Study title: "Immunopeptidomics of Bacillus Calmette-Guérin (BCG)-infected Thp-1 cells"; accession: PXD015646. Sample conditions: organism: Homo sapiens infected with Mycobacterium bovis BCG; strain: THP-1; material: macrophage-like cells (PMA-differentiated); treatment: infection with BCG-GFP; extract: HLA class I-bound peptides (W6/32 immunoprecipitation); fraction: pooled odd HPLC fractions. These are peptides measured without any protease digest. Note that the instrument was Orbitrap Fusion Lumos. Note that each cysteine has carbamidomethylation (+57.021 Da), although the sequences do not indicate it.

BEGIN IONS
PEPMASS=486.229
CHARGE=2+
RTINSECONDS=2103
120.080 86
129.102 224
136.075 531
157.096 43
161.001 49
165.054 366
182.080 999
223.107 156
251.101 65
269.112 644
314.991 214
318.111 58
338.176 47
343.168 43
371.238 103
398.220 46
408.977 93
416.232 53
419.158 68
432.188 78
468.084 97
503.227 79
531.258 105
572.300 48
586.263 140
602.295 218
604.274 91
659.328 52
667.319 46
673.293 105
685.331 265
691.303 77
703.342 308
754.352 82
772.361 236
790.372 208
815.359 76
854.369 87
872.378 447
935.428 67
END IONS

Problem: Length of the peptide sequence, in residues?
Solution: Peptide length = 9 residues.

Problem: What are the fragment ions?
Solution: {"y1": 182.080, "y2": 269.112, "Y immonium": 136.075, "y8": 872.378, "b7": 703.342, "b7-H2O": 685.331, "b8-H2O": 772.361, "a2": 129.102, "b6": 602.295, "b8": 790.372, "b5": 531.258, "y8-H2O": 854.369, "internal-GKMD": 432.188, "y7": 815.359, "internal-MDAT": 419.158, "y2-H2O": 251.101, "internal-MDA": 318.111, "b4": 416.232, "b4-H2O": 398.220, "b2": 157.096, "b7-H2O++": 343.168}

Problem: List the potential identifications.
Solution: VGKMDATSY
P(correct): 0.99

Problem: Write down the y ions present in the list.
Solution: y1, y2, y7 and y8.

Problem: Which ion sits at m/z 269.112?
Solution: At m/z 269.112 the ion is y2, which denotes the last 2 residues (SY), charge 1+.

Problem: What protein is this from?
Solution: Protein disulfide-isomerase TMX3 (TMX3, Q96JJ7, Homo sapiens), residues 79 to 87.

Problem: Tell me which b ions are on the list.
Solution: b2, b4, b5, b6, b7 and b8.